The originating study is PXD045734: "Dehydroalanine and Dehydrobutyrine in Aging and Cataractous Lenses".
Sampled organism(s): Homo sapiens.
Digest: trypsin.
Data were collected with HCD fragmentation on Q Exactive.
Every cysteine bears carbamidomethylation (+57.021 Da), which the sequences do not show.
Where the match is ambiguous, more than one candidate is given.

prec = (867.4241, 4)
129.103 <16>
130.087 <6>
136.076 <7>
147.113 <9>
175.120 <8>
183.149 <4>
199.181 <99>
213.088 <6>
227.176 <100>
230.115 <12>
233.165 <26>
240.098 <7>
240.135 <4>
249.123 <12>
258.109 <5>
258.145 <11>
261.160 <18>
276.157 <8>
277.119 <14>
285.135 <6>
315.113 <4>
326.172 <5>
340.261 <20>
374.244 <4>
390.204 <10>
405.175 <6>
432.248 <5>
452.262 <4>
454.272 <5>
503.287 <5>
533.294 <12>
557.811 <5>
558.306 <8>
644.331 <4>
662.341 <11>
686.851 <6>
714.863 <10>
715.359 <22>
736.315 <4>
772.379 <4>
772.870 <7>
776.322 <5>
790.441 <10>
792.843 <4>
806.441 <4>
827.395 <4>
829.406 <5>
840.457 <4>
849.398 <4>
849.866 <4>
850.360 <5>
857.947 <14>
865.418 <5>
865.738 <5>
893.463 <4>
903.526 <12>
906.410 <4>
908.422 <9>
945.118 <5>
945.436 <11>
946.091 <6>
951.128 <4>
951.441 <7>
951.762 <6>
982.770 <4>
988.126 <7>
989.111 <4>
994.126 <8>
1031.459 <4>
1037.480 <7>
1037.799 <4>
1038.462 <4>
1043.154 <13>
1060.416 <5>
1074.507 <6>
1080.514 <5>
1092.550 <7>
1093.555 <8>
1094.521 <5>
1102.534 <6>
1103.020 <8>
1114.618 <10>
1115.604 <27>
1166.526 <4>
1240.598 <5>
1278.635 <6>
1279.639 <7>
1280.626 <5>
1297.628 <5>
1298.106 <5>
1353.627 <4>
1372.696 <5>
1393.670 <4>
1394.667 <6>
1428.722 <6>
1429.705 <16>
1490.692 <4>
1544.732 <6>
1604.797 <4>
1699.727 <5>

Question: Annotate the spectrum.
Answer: b2 (227.176); a2 (199.181); y10 (1115.604); internal IF-CO (233.165); y13++ (715.359); b3 (340.261); internal IF (261.160); y1-H2O (129.103); y13 (1429.705); internal FE (277.119); y27+++ (1043.154); internal EQ-CO (230.115); y8 (903.526); y5 (533.294); internal FE-CO (249.123); y2-H2O (258.145); y6 (662.341); internal IFE (390.204); y7 (790.441); y24+++ (908.422); y1 (147.113); y10++ (558.306); y2 (276.157); y20++ (1103.020); y26+++ (994.126); y14++ (772.870); internal EQ-H2O (240.098); y12++ (686.851); b24-NH3++ (1394.667); y14 (1544.732); y19++ (1074.507); y1-NH3 (130.087); internal PN[Deamidated] (213.088); internal PN[Deamidated]L (326.172); y23+++ (865.418); y12 (1372.696); internal PN[Deamidated]LK (454.272); internal EQ (258.109); y23++ (1297.628); y4 (432.248); y20-NH3++ (1094.521); y22++ (1240.598); internal IIFE (503.287); y15++ (829.406); y8++ (452.262); internal IIF (374.244); internal GPC (315.113); y6-H2O (644.331); y26++ (1490.692); y22+++ (827.395); b13++ (772.379); y25+++ (951.128); y24-NH3++ (1353.627)

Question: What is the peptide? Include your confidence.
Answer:
#1 IIIFEQENFQGHSHELN[Deamidated]GPCPN[Deamidated]LKETGVEK, probability 0.95